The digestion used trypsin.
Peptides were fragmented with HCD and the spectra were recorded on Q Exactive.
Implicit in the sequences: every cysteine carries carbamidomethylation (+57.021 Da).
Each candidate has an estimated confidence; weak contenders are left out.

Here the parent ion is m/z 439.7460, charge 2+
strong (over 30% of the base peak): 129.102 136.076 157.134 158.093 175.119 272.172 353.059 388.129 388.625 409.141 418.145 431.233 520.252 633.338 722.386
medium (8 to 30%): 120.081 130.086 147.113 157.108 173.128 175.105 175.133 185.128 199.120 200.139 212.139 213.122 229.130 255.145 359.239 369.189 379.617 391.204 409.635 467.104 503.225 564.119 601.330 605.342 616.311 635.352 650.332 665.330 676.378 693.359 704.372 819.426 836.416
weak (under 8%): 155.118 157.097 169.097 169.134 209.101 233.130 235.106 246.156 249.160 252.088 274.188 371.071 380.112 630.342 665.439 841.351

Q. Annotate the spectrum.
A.
- y1, 175.119
- b4, 520.252
- prec-NH3²⁺, 431.233
- y1-NH3, 158.093
- y6, 722.386
- b5, 633.338
- Imm-F, 120.081
- y3, 359.239
- b6, 704.372
- a6, 676.378
- b4-NH3, 503.225
- y5, 635.352
- y2-NH3, 229.130
- y1-H2O, 157.108
- b5-NH3, 616.311
- a5, 605.342
- y2, 246.156

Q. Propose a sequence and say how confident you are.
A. RSFEIAR [confident]